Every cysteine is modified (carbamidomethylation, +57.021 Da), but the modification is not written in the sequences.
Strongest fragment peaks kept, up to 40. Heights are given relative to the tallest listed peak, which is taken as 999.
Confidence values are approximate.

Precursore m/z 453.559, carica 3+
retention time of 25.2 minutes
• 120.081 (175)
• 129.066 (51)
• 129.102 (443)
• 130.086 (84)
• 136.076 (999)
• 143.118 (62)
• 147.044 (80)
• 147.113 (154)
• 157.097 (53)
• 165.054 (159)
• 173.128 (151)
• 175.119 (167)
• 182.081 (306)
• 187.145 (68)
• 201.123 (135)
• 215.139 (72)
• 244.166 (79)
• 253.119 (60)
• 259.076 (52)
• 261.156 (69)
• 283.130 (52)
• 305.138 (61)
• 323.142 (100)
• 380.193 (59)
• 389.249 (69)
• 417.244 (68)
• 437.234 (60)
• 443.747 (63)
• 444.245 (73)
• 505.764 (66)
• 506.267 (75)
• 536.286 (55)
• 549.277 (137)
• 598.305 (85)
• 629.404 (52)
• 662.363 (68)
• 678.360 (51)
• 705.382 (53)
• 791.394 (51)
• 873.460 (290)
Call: YGQHPNICTLR
ID confidence: 99%
Mods: only the fixed ones; Molecular formula: C58H91N19O17S; Matched intensity: 45%; Bond coverage: 7 of 10; Order not fixed by the main ion series: G2-Q3, P5-N6, T9-L10
Fragment ions: 136.076 immonium Y | 175.119 y_1 | 187.145 int. TL-28 | 215.139 int. TL | 283.130 b_5-18(2+) | 380.193 y_6-17(2+) | 389.249 y_3 | 437.234 y_7(2+) | 505.764 y_8(2+) | 506.267 y_8(2+) iso1 | 549.277 y_4 | 598.305 y_10(2+) | 662.363 y_5 | 873.460 y_7

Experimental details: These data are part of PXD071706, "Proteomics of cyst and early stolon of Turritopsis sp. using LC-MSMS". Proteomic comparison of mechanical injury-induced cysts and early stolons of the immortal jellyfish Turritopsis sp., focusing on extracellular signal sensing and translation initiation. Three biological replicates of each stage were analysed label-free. Recorded for this sample: organism: Turritopsis sp; material: early stolon; treatment: mechanical injury. Proteolytic enzyme: trypsin. The mass spectrometer used was LTQ Orbitrap, with HCD as the fragmentation method.